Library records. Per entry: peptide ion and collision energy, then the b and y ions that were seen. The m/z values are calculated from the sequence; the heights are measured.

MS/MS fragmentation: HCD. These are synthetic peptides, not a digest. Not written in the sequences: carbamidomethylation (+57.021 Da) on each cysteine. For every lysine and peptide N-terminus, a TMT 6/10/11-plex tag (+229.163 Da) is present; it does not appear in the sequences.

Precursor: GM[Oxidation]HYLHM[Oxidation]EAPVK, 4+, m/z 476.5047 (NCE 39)
286.147 110 b3++
286.702 140 y3++
287.192 60 b1
328.836 190 b6+++
367.678 180 b4++
376.276 999 y1
377.847 200 b7+++
420.862 150 b8+++
424.220 100 b5++
434.227 60 b2
444.541 40 b9+++
475.344 480 y2
492.750 529 b6++
566.267 100 b7++
571.286 120 b3
572.397 849 y3
630.789 100 b8++
643.434 30 y4
666.307 30 b9++
734.349 80 b4
772.477 20 y5
847.433 170 b5

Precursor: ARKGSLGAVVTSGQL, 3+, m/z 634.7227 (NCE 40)
132.102 100 y1
260.160 20 y2
301.207 10 b1
407.787 10 b3++
457.308 30 b2
479.814 20 b5++
536.356 30 b6++
564.866 180 b7++
600.385 999 b8++
649.919 919 b9++
699.453 350 b10++
749.977 120 b11++
793.493 50 b12++
822.004 50 b13++
886.033 10 b14++
1199.762 30 b8
1298.831 20 b9

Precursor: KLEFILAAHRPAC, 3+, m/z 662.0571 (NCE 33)
179.048 519 y1
294.218 80 b1++
347.138 200 y3
350.760 200 b2++
415.281 769 b3++
488.815 719 b4++
503.239 80 y4
545.357 999 b5++
587.428 80 b1
601.899 689 b6++
637.418 430 b7++
640.298 170 y5
672.936 360 b8++
711.336 340 y6
741.466 120 b9++
782.373 480 y7
895.457 450 y8
1008.541 140 y9
1155.609 160 y10

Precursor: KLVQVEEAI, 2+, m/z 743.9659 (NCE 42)
132.102 90 y1
203.139 60 y2
464.323 999 b4++
513.857 240 b5++
578.379 320 b6++
587.428 130 b1
642.900 100 b7++
700.512 80 b2
799.581 70 b3
927.639 80 b4
1026.708 20 b5
1155.750 20 b6

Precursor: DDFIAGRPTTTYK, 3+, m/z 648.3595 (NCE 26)
345.197 120 b1
376.276 110 y1
460.224 529 b2
470.271 160 y6++
502.772 999 b7++
539.339 100 y2
576.832 20 y8++
601.822 20 b9++
607.292 90 b3
612.351 90 y9++
652.346 20 b10++
668.893 70 y10++
702.870 40 b11++
720.377 130 b4
741.434 70 y4
742.427 829 y11++
784.401 50 b12++
791.414 120 b5
799.941 220 y12++
842.482 30 y5
848.435 60 b6
939.535 529 y6

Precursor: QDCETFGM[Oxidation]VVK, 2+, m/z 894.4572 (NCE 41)
358.229 440 b1
376.276 999 y1
473.256 879 b2
475.344 460 y2
574.413 230 y3
633.286 220 b3
762.329 559 b4
863.377 400 b5
1010.445 230 b6
1067.467 450 b7

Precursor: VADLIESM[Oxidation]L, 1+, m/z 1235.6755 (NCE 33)
329.239 230 b1
366.169 20 y3
400.276 160 b2
515.303 999 b3
628.387 689 b4
741.471 539 b5
870.513 460 b6
957.545 230 b7
1104.581 30 b8